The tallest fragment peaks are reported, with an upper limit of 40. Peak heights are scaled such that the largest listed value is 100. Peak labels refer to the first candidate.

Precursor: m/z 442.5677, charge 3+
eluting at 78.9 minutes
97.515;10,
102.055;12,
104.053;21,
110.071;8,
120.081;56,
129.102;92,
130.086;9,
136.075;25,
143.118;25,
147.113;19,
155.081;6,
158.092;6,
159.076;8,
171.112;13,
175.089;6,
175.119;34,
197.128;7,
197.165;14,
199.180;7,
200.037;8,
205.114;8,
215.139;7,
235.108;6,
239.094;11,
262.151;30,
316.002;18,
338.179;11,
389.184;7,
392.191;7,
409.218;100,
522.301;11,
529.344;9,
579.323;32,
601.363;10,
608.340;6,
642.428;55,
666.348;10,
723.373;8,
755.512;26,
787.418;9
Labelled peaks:
175.119 y1
262.151 y2
409.218 y3
205.114 y3++
522.301 y4
579.323 y5
666.348 y6
723.373 y7
389.184 b3
158.092 y1-NH3
392.191 y3-NH3
143.118 internal GI-CO
159.076 internal TG
171.112 internal GI
197.128 internal IT-H2O
215.139 internal IT
235.108 internal FS
102.055 Imm-E
104.053 Imm-M
120.081 Imm-F
Candidate sequences:
- MKEITGSGIFSR [near certain, 98%]
PTMs: none | Chemical formula: C57H96N16O18S | Theoretical neutral mass: 1324.6809 Da | Matched intensity: 53% | Backbone bonds with an ion: 8 of 11 | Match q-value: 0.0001 | Order taken from the database: M1-E3, I4-T5

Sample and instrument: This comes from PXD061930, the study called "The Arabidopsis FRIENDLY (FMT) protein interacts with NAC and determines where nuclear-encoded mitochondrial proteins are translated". The sample comes from Arabidopsis thaliana. Sample conditions: material: seedlings; time: 8 days growth, 6 h biotin labelling; medium: liquid medium; extract: streptavidin-purified biotinylated proteins, on-bead trypsin digest. enzyme=trypsin. Tandem mass spectra were obtained on Q Exactive Plus.